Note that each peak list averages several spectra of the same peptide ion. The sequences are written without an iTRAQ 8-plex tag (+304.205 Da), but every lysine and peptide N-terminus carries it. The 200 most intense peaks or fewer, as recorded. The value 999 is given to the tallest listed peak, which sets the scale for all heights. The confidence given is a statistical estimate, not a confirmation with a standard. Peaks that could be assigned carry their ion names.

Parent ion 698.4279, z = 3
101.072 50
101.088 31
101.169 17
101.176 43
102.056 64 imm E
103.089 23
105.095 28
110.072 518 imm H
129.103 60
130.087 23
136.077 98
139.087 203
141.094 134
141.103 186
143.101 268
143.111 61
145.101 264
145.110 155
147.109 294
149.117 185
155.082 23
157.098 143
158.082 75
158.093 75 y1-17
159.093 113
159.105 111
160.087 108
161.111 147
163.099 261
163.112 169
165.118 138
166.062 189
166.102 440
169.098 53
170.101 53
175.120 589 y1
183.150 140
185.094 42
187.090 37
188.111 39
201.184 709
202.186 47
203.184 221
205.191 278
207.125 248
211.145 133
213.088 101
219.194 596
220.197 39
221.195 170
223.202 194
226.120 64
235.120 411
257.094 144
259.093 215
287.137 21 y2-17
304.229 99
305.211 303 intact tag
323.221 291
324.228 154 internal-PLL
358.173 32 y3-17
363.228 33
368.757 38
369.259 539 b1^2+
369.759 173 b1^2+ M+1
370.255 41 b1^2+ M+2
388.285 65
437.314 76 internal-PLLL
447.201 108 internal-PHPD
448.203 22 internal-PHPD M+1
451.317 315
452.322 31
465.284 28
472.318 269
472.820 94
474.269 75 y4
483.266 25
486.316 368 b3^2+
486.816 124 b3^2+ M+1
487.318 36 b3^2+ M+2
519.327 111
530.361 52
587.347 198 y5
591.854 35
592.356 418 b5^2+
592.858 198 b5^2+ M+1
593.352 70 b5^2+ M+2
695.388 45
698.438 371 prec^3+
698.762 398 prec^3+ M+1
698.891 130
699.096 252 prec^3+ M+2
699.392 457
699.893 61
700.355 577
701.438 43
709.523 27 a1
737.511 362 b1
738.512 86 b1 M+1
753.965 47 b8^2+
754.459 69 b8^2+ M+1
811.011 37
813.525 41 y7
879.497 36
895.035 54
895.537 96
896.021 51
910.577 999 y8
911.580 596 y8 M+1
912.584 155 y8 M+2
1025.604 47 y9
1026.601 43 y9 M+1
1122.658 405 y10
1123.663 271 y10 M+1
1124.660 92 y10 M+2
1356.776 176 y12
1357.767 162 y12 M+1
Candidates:
1. KPHPDPLLLVAER (very high)
Modified residues: only the fixed ones; Explained intensity: 44%; Cleavages seen: 8 of 12; Taxon: Escherichia coli; Order not fixed by the main ion series: P2-H3, V10-E12

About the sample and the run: Sample source (organism): Escherichia coli. Fragmentation mode: HCD.